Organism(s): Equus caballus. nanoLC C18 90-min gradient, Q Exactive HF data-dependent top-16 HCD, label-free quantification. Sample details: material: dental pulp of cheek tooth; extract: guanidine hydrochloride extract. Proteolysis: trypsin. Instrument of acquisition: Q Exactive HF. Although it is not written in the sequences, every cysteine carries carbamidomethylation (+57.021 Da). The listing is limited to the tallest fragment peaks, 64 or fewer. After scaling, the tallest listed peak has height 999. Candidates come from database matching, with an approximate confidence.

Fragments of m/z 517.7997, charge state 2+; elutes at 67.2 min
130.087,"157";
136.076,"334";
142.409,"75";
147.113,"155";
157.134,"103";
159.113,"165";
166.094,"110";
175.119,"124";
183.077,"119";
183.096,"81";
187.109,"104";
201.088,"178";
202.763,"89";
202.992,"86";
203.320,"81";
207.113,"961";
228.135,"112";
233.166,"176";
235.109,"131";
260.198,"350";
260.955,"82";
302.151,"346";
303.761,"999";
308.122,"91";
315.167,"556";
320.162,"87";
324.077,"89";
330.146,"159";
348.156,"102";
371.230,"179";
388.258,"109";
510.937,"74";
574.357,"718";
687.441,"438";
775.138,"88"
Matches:
- (+42.01)-ASFISVQLK: 99%
Modified residues: acetylation on the N-terminus
Calculated mass: 1033.5808 Da
Bond coverage: 6 of 8
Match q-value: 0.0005
Protein: Programmed cell death 6-interacting protein (PDCD6IP, A0A3Q2HWB5)
Organism: Equus caballus
Peaks accounted for: 574.357 (y5), 315.167 (internal SVQ), 687.441 (y6), 260.198 (y2), 371.230 (y3-NH3), 201.088 (b2), 330.146 (b3-H2O), 130.087 (y1-NH3), 147.113 (y1), 183.077 (b2-H2O), 388.258 (y3), 348.156 (b3), 320.162 (a3)